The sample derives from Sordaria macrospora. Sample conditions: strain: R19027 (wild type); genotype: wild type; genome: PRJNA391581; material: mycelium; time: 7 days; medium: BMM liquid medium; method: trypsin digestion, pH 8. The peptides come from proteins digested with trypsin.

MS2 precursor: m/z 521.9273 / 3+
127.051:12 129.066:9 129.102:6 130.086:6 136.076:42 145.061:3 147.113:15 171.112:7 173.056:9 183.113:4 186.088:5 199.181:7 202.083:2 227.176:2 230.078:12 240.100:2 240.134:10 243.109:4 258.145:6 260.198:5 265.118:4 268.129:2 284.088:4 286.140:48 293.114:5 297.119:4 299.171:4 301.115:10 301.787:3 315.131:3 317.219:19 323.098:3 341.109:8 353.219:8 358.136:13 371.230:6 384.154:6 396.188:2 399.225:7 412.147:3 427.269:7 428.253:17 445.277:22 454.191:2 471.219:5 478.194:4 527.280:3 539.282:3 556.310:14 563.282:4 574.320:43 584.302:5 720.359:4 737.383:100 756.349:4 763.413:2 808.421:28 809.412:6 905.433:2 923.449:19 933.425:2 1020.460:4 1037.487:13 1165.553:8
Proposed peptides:
  GDLLGANDAYEQGLK [99%]
Chemical formula: C67H106N18O25
Error: +1.5 ppm
Cleavages seen: 12 of 14
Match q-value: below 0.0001
Peak identities:
127.051 12 ?
129.066 9 internal GA
129.102 6 y1-18
130.086 6 y1-17
136.076 42 Y immonium
145.061 3 a2
147.113 15 y1
171.112 7 internal LG
173.056 9 b2
183.113 4 ?
186.088 5 internal AN
199.181 7 internal LL-28
202.083 2 internal ND-28
227.176 2 internal LL
230.078 12 internal ND
240.100 2 ?
240.134 10 ?
243.109 4 internal GAN
258.145 6 a3
260.198 5 y2
265.118 4 internal YE-28
268.129 2 b3-18
284.088 4 ?
286.140 48 b3
293.114 5 internal YE
297.119 4 internal EQG-18
299.171 4 internal QGL
301.115 10 internal AND
301.787 3 ?
315.131 3 internal EQG
317.219 19 y3
323.098 3 ?
341.109 8 ?
353.219 8 ?
358.136 13 internal GAND
371.230 6 a4
384.154 6 ?
396.188 2 ?
399.225 7 b4
412.147 3 ?
427.269 7 y4-18
428.253 17 y4-17
445.277 22 y4
454.191 2 ?
471.219 5 ?
478.194 4 internal YEQG
527.280 3 b6
539.282 3 ?
556.310 14 y5-18
563.282 4 ?
574.320 43 y5
584.302 5 ?
720.359 4 y6-17
737.383 100 y6
756.349 4 b8
763.413 2 ?
808.421 28 y7
809.412 6 ?
905.433 2 y8-18
923.449 19 y8
933.425 2 ?
1020.460 4 y9-17
1037.487 13 y9
1165.553 8 y11